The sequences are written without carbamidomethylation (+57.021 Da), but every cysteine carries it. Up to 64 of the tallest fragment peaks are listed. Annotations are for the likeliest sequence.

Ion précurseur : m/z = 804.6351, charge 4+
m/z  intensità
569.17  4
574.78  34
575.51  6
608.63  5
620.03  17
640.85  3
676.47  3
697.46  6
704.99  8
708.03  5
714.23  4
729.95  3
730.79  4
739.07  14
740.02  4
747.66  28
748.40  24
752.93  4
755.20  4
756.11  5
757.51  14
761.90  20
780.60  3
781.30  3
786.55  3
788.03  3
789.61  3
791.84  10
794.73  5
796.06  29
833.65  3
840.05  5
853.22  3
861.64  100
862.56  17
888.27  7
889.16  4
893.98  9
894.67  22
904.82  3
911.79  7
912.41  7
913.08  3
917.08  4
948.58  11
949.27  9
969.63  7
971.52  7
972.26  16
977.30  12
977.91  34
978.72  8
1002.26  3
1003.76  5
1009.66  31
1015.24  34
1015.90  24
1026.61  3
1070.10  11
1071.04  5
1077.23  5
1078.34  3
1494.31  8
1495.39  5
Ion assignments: 620.03 = y10 2+; 704.99 = y12 2+; 861.64 = y15 2+; 574.78 = y15 3+; 911.79 = y16 2+; 1026.61 = y18 2+; 1070.10 = y19 2+; 893.98 = y23 3+; 948.58 = y24 3+; 977.30 = y25 3+; 1015.24 = y26 3+; 949.27 = b8; 747.66 = b13 2+; 796.06 = b14 2+
Potential peptides: {"ATLSYYHLQSNDTPDTGIPYNNGTFNRR": 0.99}
Modified residues: none; Molecular formula: C140H207N41O47; Monoisotopic mass: 3214.5068 Da; Error: +1.4 ppm; Matched intensity: 44%; Bonds covered: 12 of 27; Observed mass: 3214.511 Da

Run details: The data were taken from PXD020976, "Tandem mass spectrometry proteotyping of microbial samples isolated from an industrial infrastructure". Protease used: trypsin. Run on LTQ Orbitrap. MS2 resolution: low (0.5 m/z tolerance).